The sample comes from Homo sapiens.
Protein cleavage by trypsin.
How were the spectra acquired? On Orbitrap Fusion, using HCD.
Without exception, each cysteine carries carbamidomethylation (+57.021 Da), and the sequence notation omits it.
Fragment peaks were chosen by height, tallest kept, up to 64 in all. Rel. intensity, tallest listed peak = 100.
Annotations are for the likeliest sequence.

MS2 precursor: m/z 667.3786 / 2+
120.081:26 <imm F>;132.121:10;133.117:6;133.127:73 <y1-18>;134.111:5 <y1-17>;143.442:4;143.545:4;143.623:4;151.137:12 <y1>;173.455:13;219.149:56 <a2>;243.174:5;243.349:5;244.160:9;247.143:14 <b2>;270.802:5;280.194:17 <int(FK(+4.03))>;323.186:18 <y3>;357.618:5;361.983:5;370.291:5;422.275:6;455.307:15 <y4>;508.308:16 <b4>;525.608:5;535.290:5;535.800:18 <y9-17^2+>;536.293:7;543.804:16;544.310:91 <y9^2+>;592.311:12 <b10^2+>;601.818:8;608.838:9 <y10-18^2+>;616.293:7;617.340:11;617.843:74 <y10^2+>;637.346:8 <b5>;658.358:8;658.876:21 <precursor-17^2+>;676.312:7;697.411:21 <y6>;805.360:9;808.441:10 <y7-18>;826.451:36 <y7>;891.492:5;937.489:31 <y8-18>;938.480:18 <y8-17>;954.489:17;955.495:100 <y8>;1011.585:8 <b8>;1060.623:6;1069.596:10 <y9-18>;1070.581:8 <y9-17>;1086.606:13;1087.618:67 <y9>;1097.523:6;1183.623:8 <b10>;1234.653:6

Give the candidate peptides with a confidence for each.
1. VFK(+4.03)EENQK(+4.03)GDK(+4.03) | confident, 99%

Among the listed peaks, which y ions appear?
y1, y3, y4, y6, y7, y8, y9 and y10.

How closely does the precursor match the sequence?
Using the theoretical m/z of 667.3786, one obtains an error of 0.0 ppm.

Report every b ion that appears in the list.
b2, b4, b5, b8 and b10.

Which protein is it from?
Bcl-2-associated transcription factor 1 (BCLAF1, Q9NYF8), residues 674 to 684.